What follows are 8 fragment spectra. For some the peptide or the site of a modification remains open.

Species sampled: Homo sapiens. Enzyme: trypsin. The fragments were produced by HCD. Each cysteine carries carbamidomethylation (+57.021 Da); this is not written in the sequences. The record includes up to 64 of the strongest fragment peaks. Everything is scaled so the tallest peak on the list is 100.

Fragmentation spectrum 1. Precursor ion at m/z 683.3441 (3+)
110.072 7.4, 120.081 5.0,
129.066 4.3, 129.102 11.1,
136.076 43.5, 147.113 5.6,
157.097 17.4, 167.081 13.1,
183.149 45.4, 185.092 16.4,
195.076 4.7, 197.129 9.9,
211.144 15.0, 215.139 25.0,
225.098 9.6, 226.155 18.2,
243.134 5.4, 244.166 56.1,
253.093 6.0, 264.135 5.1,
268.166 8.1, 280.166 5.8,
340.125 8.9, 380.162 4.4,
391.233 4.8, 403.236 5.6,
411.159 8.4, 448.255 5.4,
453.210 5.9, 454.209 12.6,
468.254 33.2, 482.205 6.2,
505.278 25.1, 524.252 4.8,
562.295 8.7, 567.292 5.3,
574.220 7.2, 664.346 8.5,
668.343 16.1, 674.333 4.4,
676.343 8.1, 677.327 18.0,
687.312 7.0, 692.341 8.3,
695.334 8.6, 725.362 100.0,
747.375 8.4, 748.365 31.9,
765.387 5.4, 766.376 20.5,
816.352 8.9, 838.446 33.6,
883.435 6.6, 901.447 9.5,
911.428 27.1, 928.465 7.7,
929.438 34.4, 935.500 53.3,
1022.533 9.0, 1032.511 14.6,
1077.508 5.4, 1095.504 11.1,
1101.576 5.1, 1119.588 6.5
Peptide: EIISHN[+0.9840]AYPSPLGYGGFPK
Reliability: almost certain, 99%
Molecular formula: C96H138N22O28
Explained intensity: 81%
Bonds covered: 14 of 18
Source protein: Methionine aminopeptidase 1D, mitochondrial (METAP1D, Q6UB28)
Precursor neutral mass: 2047.010 Da
Fragment annotation: imm H at 110.072; imm F at 120.081; y1-H2O at 129.102; imm Y at 136.076; y1 at 147.113; int PS-CO at 157.097; int PS-H2O at 167.081; int PL-CO at 183.149; int PS at 185.092; int PL at 211.144; a2 at 215.139; int SH at 225.098; y2-H2O at 226.155; b2 at 243.134; y2 at 244.166; int HN[+0.9840] at 253.093; int PLG at 268.166; int SHN[+0.9840] at 340.125; y3 at 391.233; int SHN[+0.9840]A at 411.159; y4 at 448.255; int ISHN[+0.9840] at 453.210; y9^2+ at 468.254; y5 at 505.278; b5-H2O at 562.295; y6 at 668.343; b6 at 695.334; y7 at 725.362; b7-H2O at 748.365; b7 at 766.376; y8 at 838.446; a8 at 901.447; b8-H2O at 911.428; b8 at 929.438; y9 at 935.500; y10 at 1022.533; b10-H2O at 1095.504; y11-H2O at 1101.576; y11 at 1119.588

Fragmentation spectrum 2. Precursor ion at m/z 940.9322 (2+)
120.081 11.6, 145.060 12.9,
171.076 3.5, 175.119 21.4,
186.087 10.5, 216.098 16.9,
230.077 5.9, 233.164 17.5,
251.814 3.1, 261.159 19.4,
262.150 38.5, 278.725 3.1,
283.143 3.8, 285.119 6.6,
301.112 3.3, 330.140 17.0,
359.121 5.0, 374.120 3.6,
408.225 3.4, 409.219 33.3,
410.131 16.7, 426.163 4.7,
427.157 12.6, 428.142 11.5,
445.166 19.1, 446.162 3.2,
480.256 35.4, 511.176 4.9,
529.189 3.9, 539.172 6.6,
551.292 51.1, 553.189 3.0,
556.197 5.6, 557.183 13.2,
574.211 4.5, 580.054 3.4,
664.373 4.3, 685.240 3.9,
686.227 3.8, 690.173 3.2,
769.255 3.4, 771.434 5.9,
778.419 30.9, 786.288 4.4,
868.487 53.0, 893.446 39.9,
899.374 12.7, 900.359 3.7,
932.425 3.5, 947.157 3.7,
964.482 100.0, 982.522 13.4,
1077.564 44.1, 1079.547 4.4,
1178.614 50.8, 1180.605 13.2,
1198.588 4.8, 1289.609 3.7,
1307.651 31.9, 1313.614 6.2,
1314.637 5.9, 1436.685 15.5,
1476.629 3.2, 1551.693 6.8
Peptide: SGANDEETLADNIAAFSR
Reliability: almost certain, 99%
Molecular formula: C77H121N23O32
Explained intensity: 72%
Bonds covered: 16 of 17
Source protein: 2-Hydroxyacid oxidase 1 (HAO1, Q9UJM8)
Precursor neutral mass: 1879.850 Da
Fragment annotation: imm F at 120.081; b2 at 145.060; y1 at 175.119; int AN at 186.087; b3 at 216.098; int ND at 230.077; y2 at 262.150; int AND at 301.112; b4 at 330.140; int NDE at 359.121; int DEE at 374.120; y3 at 409.219; b5-H2O at 427.157; b5-NH3 at 428.142; b5 at 445.166; y4 at 480.256; y5 at 551.292; b6-H2O at 556.197; b6-NH3 at 557.183; b6 at 574.211; y6 at 664.373; b7-H2O at 685.240; b7-NH3 at 686.227; y7 at 778.419; b8-H2O at 786.288; y8 at 893.446; b9-H2O at 899.374; b9-NH3 at 900.359; precursor-NH3^2+ at 932.425; y9 at 964.482; y10 at 1077.564; y11 at 1178.614; y12 at 1307.651

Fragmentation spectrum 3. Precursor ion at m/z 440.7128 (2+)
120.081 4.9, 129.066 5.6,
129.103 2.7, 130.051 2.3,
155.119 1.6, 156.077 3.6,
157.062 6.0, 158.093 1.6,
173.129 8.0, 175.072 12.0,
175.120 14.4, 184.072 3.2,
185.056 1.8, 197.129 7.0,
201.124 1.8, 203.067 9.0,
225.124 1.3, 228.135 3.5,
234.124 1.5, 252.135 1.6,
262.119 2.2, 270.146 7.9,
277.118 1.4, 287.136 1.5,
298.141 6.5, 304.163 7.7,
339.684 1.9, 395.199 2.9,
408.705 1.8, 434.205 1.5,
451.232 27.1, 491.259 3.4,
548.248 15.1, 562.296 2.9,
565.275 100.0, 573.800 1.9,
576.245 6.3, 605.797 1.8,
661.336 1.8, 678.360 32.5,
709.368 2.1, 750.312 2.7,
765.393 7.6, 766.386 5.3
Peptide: N[+0.9840]SINFER
Reliability: almost certain, 99%
Molecular formula: C37H57N11O14
Explained intensity: 78%
Bonds covered: 6 of 6
Source protein: Cyclin-G1 (CCNG1, P51959)
Precursor neutral mass: 879.411 Da
Fragment annotation: imm F at 120.081; y1-NH3 at 158.093; int SI-CO at 173.129; a2 at 175.072; y1 at 175.120; b2-H2O at 185.056; int SI at 201.124; b2 at 203.067; int IN at 228.135; int NF-CO at 234.124; int NF at 262.119; int FE at 277.118; y2-NH3 at 287.136; b3-H2O at 298.141; y2 at 304.163; y5^2+ at 339.684; y3-NH3 at 434.205; y3 at 451.232; y4-NH3 at 548.248; y4 at 565.275; y5-NH3 at 661.336; y5 at 678.360; y6 at 765.393

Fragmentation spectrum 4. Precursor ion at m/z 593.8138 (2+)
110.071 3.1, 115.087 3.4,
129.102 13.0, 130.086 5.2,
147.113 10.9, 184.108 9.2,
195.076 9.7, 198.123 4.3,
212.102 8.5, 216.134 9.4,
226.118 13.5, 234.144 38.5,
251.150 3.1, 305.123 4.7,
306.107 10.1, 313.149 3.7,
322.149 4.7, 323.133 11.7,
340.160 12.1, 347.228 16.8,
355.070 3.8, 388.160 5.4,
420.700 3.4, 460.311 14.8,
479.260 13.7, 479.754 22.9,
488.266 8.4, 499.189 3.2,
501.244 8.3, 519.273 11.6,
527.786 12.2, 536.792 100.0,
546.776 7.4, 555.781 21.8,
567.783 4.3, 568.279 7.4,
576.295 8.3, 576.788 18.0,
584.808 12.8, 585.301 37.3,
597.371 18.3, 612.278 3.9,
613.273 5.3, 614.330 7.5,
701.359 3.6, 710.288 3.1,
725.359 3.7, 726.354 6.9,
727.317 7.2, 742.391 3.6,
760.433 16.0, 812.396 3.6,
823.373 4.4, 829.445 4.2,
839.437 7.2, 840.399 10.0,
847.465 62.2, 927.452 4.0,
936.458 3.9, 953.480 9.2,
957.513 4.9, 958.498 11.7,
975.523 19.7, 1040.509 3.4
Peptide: NPQSYHLLSK
Reliability: almost certain, 99%
Molecular formula: C53H83N15O16
Explained intensity: 81%
Bonds covered: 9 of 9
Source protein: Protein ABHD18 (ABHD18, Q0P651)
Precursor neutral mass: 1185.613 Da
Fragment annotation: imm H at 110.071; y1-H2O at 129.102; y1-NH3 at 130.086; y1 at 147.113; a2 at 184.108; b2-NH3 at 195.076; int PQ-CO at 198.123; b2 at 212.102; y2-H2O at 216.134; int PQ at 226.118; y2 at 234.144; int HL at 251.150; int PQS at 313.149; b3-H2O at 322.149; b3-NH3 at 323.133; b3 at 340.160; y3 at 347.228; int SYH at 388.160; b7^2+ at 420.700; y4 at 460.311; y8-H2O^2+ at 479.260; y8-NH3^2+ at 479.754; y8^2+ at 488.266; int SYHL at 501.244; y9-H2O^2+ at 527.786; y9^2+ at 536.792; precursor-H2O^2+ at 584.808; precursor-NH3^2+ at 585.301; y5 at 597.371; int PQSYH at 613.273; b6-NH3 at 710.288; int PQSYHL at 726.354; b6 at 727.317; y6 at 760.433; b7-NH3 at 823.373; b7 at 840.399; y7 at 847.465; b8-NH3 at 936.458; b8 at 953.480; y8-H2O at 957.513; y8-NH3 at 958.498; y8 at 975.523; b9 at 1040.509

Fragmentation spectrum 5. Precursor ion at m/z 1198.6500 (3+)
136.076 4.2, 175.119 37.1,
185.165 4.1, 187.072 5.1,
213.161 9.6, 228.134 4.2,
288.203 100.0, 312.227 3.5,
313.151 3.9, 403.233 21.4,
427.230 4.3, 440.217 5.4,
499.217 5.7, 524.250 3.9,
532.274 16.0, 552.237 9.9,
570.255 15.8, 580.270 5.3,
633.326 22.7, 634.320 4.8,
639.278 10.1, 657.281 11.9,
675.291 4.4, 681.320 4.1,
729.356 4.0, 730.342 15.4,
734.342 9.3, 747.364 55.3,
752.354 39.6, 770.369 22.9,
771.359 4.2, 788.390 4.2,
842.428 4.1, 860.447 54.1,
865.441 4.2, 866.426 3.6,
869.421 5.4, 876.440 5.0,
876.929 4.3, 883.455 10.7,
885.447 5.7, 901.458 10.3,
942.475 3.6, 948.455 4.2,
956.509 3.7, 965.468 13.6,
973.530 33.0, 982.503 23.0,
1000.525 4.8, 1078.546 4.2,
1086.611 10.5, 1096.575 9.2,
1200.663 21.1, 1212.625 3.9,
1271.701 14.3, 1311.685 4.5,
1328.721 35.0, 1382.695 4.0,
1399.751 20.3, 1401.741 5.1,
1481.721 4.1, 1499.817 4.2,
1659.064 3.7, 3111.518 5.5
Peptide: DAATGTASIIVNNEGQNIIVIVAGANLLLNTEDLR selected as M+1
Reliability: highly likely, 90%
Molecular formula: C154H262N44O54
Explained intensity: 76%
Bonds covered: 18 of 34
Source protein: Ribokinase (RBKS, Q9H477)
Precursor neutral mass: 3592.928 Da (M+1 peak)
Fragment annotation: y1 at 175.119; int IV-CO at 185.165; b2 at 187.072; int IV at 213.161; int NI at 228.134; y2 at 288.203; int VIV at 312.227; y3 at 403.233; b6-H2O at 499.217; y4 at 532.274; b7-H2O at 570.255; y5 at 633.326; b8-H2O at 657.281; b8 at 675.291; y6-H2O at 729.356; y6-NH3 at 730.342; y6 at 747.364; b9-H2O at 770.369; b9 at 788.390; y7-H2O at 842.428; y7 at 860.447; b10-H2O at 883.455; b10 at 901.458; y8-NH3 at 956.509; y8 at 973.530; b11-H2O at 982.503; b11 at 1000.525; y9 at 1086.611; b12-H2O at 1096.575; y10 at 1200.663; y11 at 1271.701; y12-NH3 at 1311.685; y12 at 1328.721; y13 at 1399.751

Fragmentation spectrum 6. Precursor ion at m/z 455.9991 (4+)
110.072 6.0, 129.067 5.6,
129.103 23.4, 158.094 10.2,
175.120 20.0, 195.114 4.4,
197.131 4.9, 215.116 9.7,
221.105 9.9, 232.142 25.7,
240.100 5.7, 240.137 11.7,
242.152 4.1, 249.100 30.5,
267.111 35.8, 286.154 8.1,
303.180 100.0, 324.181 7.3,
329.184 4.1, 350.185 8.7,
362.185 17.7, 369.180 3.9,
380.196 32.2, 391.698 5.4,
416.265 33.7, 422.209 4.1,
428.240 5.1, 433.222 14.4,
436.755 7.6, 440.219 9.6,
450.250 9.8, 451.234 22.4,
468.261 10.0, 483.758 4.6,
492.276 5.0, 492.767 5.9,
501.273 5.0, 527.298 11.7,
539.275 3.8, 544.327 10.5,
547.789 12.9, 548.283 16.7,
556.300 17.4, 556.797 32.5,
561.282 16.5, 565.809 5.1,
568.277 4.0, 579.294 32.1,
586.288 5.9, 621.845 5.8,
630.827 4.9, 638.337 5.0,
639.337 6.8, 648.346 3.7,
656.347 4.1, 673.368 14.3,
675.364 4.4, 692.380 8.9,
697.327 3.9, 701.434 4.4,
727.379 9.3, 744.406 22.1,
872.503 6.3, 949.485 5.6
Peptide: EHLAQLQEKAEQIAGR
Reliability: almost certain, 99%
Molecular formula: C77H129N25O26
Explained intensity: 77%
Bonds covered: 14 of 15
Source protein: Phytanoyl-CoA hydroxylase-interacting protein (PHYHIP, Q92561)
Precursor neutral mass: 1819.967 Da
Fragment annotation: imm H at 110.072; int AG at 129.067; y1-NH3 at 158.094; y1 at 175.120; y2-NH3 at 215.116; y2 at 232.142; int QL at 242.152; b2-H2O at 249.100; b2 at 267.111; y3-NH3 at 286.154; y3 at 303.180; int EKA at 329.184; b3-H2O at 362.185; b3 at 380.196; y4 at 416.265; y8-NH3^2+ at 428.240; b4-H2O at 433.222; y8^2+ at 436.755; int HLAQ at 450.250; b4 at 451.234; y9-H2O^2+ at 492.276; y9-NH3^2+ at 492.767; y9^2+ at 501.273; y5-NH3 at 527.298; y5 at 544.327; y10-H2O^2+ at 556.300; y10-NH3^2+ at 556.797; b5-H2O at 561.282; b10-H2O^2+ at 565.809; b5 at 579.294; y11^2+ at 621.845; b11^2+ at 639.337; y6-NH3 at 656.347; y6 at 673.368; b6 at 692.380; y7-NH3 at 727.379; y7 at 744.406; y8 at 872.503; b8 at 949.485

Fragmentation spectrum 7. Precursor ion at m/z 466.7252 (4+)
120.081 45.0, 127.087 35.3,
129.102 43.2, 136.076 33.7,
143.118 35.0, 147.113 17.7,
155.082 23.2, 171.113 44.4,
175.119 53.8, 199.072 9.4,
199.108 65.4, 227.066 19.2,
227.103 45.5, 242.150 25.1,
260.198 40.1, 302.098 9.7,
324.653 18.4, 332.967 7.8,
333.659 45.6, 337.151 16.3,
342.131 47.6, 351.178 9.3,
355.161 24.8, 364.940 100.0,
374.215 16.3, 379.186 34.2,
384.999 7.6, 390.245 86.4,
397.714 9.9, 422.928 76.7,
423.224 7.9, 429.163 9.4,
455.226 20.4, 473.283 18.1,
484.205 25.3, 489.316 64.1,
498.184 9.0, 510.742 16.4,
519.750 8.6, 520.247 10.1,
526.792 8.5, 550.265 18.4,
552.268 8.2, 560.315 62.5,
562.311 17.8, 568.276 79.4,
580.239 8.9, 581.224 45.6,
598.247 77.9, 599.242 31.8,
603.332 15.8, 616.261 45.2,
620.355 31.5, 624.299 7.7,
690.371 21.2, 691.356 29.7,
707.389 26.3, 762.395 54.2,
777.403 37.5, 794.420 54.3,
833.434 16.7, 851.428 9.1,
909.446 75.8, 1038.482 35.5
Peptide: EDKENIPEDSSMVSKR
Reliability: almost certain, 99%
Molecular formula: C75H126N22O31S
Explained intensity: 48%
Bonds covered: 10 of 15
Source protein: Serine/threonine-protein kinase 17B (STK17B, O94768)
Precursor neutral mass: 1862.872 Da
Fragment annotation: y1 at 175.119; int PE-CO at 199.108; b2-H2O at 227.066; int PE at 227.103; int PED at 342.131; b3-H2O at 355.161; y10^3+ at 379.186; y3 at 390.245; y7^2+ at 397.714; int PEDS at 429.163; y8^2+ at 455.226; b4-H2O at 484.205; y4 at 489.316; y9-H2O^2+ at 510.742; y9^2+ at 519.750; y9^2+ isotope at 520.247; y10^2+ at 568.276; b5-H2O at 598.247; y5-NH3 at 603.332; b5 at 616.261; y5 at 620.355; y6 at 707.389; y7 at 794.420; y8 at 909.446; y9 at 1038.482

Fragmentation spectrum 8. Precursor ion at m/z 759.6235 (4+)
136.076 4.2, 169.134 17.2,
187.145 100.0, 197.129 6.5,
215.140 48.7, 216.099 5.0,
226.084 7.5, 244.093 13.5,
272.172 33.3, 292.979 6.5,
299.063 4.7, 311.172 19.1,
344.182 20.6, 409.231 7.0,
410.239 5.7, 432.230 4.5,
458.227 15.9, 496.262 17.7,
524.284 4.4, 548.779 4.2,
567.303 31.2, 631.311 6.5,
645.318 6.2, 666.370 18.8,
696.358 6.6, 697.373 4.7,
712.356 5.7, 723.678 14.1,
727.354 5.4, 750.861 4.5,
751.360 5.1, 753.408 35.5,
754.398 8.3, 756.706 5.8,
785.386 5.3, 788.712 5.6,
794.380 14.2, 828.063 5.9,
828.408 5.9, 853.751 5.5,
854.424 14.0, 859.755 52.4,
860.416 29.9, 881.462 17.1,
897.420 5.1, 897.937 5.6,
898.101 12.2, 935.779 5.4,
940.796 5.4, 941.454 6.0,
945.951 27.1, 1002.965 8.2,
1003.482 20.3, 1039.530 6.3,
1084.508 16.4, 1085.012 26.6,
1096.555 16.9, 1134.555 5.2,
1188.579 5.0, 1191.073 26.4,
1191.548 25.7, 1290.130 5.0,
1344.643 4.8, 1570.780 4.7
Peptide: TLENPVNVYNPSHSDSLASQQSVASHPR selected as M+1
Reliability: more likely than not, 80%
Could also be: TLENPVNVYN[+0.9840]PSHSDSLASQQSVASHPR [less likely, 5%]
Source protein: Protein transport protein Sec16A (SEC16A, O15027)
Precursor neutral mass: 3034.465 Da (M+1 peak)
Fragment annotation (top candidate): imm Y at 136.076; a2 at 187.145; b2-H2O at 197.129; b2 at 215.140; int SQ at 216.099; int EN-H2O at 226.084; int EN at 244.093; y2 at 272.172; int NPV at 311.172; b3 at 344.182; y3 at 409.231; int PVNV at 410.239; y8-H2O^2+ at 432.230; b4 at 458.227; y4 at 496.262; y10^2+ at 548.779; y5 at 567.303; y6 at 666.370; b7-NH3 at 751.360; y7 at 753.408; y15^2+ at 785.386; y22^3+ at 794.380; y24^3+ at 859.755; y8 at 881.462; y17^2+ at 897.420; y26^3+ at 940.796; y18^2+ at 945.951; y19^2+ at 1002.965; y20^2+ at 1084.508; y20^2+ isotope at 1085.012; y10 at 1096.555; y22^2+ at 1191.073